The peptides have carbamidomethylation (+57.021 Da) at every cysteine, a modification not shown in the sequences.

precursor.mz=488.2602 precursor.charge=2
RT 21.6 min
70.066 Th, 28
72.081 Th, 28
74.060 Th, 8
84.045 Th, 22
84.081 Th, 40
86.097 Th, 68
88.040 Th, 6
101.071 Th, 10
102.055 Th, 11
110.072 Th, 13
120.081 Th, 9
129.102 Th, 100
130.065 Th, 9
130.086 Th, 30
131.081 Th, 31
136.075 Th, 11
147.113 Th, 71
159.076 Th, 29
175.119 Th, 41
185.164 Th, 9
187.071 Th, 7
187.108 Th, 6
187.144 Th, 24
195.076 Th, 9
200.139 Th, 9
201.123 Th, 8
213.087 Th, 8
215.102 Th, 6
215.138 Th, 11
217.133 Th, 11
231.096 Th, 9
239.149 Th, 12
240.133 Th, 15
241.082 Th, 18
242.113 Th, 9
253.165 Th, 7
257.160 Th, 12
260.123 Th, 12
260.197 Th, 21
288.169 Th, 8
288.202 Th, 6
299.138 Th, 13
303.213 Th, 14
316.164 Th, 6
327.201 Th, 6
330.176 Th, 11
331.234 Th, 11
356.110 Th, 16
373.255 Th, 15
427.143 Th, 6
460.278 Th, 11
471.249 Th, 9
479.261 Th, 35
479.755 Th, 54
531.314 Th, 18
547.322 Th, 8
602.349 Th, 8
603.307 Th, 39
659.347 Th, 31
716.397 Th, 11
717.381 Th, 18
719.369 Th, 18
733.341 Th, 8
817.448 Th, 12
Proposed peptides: {"SATLDAGNVK": "90%"}
PTMs: none; Formula: C40H70N12O16; Error: +2.6 ppm; Share of listed intensity explained: 50%; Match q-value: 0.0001
Identified fragments:
72.081 V immonium
74.060 T immonium
84.081 K-NH3 immonium
86.097 L/I immonium
88.040 D immonium
129.102 y1-H2O
130.086 y1-NH3
131.081 a2
147.113 y1
159.076 b2
242.113 b3-H2O
260.123 b3
471.249 y5-NH3
479.261 prec-H2O²⁺
479.755 prec-NH3²⁺
603.307 y6
716.397 y7
817.448 y8

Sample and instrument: Biological source: Nasonia vitripennis. Protease used: trypsin. What were the spectra measured on? Q Exactive HF.